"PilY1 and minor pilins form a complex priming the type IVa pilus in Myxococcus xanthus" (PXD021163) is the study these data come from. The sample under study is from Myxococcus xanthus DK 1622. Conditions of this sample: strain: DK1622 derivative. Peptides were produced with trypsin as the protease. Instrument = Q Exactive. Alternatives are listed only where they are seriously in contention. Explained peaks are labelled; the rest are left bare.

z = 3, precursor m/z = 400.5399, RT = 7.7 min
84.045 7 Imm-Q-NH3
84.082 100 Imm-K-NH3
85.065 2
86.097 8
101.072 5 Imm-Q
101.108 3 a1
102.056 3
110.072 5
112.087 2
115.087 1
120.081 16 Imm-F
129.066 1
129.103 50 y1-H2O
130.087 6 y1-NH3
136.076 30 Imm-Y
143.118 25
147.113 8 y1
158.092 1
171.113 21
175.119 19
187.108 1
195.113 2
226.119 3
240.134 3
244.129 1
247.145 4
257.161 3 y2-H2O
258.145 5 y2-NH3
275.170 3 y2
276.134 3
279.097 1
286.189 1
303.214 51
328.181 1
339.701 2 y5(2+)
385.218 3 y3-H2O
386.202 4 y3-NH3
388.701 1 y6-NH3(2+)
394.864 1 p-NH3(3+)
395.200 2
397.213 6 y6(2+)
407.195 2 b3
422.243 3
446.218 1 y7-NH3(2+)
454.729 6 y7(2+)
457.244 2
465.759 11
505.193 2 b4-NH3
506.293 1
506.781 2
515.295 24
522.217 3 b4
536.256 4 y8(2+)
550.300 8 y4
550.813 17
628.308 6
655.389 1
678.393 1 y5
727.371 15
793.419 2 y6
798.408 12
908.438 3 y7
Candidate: KYN[+0.9840]DKFQQK, confident, 99%
Modified residues: deamidation on N3; Monoisotopic mass: 1198.5982 Da; Error: -0.3 ppm; Explained intensity: 53%; Bonds covered: 7 of 8; Protein: Dihydrolipoyllysine-residue succinyltransferase component of 2-oxoglutarate dehydrogenase complex (sucB, Q1CZK2); Location: 212-220